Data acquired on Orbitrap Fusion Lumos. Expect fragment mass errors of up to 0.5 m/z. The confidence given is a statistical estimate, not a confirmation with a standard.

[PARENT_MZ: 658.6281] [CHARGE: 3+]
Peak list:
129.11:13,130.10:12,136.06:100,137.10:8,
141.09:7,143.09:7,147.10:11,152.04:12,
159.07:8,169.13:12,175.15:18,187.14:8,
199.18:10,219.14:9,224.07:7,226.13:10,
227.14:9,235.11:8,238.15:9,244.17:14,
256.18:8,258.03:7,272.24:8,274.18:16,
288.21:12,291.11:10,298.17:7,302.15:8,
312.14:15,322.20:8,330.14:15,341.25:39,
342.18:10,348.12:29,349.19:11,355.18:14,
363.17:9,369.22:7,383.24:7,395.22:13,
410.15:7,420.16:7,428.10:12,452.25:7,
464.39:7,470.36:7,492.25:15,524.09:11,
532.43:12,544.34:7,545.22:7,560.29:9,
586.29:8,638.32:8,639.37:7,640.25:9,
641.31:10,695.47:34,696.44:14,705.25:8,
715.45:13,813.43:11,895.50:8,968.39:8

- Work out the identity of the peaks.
  147.10 -> y1 +K, 244.17 -> y2 +P, 341.25 -> y3 +P, 470.36 -> y4 +E, 695.47 -> y6 +PQ, 895.50 -> y8 +SL, 532.43 -> y10^2+ +PA, 420.16 -> b3 +S[Phospho]AT[Phospho], 129.11 -> y1-H2O, 226.13 -> y2-H2O, 452.25 -> y4-H2O, 141.09 -> b2-H3PO4, 322.20 -> b3-H3PO4, 813.43 -> b8-H3PO4, 640.25 -> b12^2+ or b13-H3PO4^2+, 696.44 -> y6 iso1

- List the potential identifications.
  S[Phospho]AT[Phospho]PPPAEPASLPQEPPK, fairly high, 95%; else SAT[Phospho]PPPAEPAS[Phospho]LPQEPPK, very low, 5%

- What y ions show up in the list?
  y1, y2, y3, y4, y6, y8 and y10.

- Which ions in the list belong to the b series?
  b3.

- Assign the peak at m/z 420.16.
  The annotation at m/z 420.16 is b3, which stands for the first 3 residues (SAT), charge 1+.